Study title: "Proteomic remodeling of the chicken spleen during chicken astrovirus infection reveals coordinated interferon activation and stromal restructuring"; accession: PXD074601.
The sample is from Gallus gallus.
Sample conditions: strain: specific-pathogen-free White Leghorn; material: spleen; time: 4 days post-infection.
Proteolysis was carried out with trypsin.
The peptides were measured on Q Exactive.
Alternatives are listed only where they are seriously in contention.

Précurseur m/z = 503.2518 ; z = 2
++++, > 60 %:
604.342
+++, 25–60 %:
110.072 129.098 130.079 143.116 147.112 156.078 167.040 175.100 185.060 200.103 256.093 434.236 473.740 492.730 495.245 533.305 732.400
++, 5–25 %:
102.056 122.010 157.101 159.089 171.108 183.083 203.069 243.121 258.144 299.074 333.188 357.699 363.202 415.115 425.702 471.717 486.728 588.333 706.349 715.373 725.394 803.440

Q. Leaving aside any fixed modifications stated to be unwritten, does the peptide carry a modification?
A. No, there is none to report.

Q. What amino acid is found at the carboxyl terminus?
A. Arginine, R.

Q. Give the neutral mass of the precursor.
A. Take the m/z, subtract 1.00728, multiply what remains by 2, and you get 1004.489 Da.

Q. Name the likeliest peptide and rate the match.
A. DSAQAVTTGR 0.99

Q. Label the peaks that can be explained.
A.
mz,ion
333.188,y3
434.236,y4
533.305,y5
604.342,y6
732.400,y7
803.440,y8
203.069,b2
715.373,y7-NH3
357.699,y7-H2O++
256.093,b3-H2O

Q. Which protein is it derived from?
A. Myoferlin (MYOF, A0A8V0ZD63), residues 1048 to 1057.

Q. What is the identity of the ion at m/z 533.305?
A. m/z 533.305 = y5; the last 5 residues (VTTGR), charge 1+.

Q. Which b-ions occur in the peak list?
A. b2.

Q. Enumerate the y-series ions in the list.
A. y3, y4, y5, y6, y7 and y8.